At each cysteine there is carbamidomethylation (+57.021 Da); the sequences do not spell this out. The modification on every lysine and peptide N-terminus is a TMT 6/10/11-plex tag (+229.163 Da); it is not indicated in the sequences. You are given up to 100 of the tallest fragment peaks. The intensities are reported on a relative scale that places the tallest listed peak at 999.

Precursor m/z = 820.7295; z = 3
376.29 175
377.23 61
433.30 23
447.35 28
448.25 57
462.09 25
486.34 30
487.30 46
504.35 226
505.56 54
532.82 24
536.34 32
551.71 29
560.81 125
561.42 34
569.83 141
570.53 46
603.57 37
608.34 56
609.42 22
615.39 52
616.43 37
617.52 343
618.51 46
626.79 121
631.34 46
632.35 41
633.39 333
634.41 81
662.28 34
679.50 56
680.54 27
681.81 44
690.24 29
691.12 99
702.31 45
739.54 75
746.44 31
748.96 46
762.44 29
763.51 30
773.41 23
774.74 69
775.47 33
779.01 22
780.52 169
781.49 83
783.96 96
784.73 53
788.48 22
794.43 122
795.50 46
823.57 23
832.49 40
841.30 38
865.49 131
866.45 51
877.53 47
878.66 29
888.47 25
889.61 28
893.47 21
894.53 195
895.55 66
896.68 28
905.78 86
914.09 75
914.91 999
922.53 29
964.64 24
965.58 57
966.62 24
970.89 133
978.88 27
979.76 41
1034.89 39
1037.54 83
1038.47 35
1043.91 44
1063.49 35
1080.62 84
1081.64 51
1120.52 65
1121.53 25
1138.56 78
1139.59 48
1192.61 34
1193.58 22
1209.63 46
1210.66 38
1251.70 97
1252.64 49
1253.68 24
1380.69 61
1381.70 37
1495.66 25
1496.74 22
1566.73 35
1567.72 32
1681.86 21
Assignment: FACADAGDTLEDANFEQK (firm)
Precursor mass error: -0.6 ppm | Matched intensity: 59% | Backbone bonds with an ion: 16 of 17 | Measured neutral mass: 2459.167 Da
Peak identities: 376.29: y_1, 448.25: b_2, 486.34: y_2-H2O, 504.35: y_2, 560.81: b_9-H2O++, 569.83: b_9++, 608.34: b_3, 609.42: b_3 13C, 615.39: y_3-H2O, 617.52: b_10-H2O++, 626.79: b_10++, 633.39: y_3, 634.41: y_3 13C, 679.50: b_4, 680.54: b_4 13C, 691.12: b_11++, 762.44: y_4-H2O, 763.51: y_4-NH3, 780.52: y_4, 781.49: y_4 13C, 783.96: b_13++, 794.43: b_5, 795.50: b_5 13C, 865.49: b_6, 866.45: b_6 13C, 877.53: y_5-NH3, 878.66: y_5-NH3 13C, 894.53: y_5, 895.55: y_5 13C, 922.53: b_7, 965.58: y_6, 966.62: y_6 13C, 1037.54: b_8, 1038.47: b_8 13C, 1080.62: y_7, 1081.64: y_7 13C, 1120.52: b_9-H2O, 1121.53: b_9-H2O 13C, 1138.56: b_9, 1139.59: b_9 13C, 1192.61: y_8-NH3, 1193.58: y_8-NH3 13C, 1209.63: y_8, 1210.66: y_8 13C, 1251.70: b_10, 1252.64: b_10 13C, 1380.69: b_11, 1381.70: b_11 13C, 1495.66: b_12, 1496.74: b_12 13C, 1566.73: b_13, 1567.72: b_13 13C

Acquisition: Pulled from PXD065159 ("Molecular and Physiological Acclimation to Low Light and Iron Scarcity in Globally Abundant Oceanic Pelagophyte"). Derived from Pelagomonas calceolata. The sample: strain: CCMP1756; material: cells; medium: Aquil synthetic seawater; mixed conditions: iron replete, deplete and resupply at high and low light, day and night, plus pooled reference; fraction: 3. Proteins were cut into peptides with trypsin. Instrument: LTQ Orbitrap Velos (fragmentation by CID). Expect fragment mass errors of up to 0.5 m/z.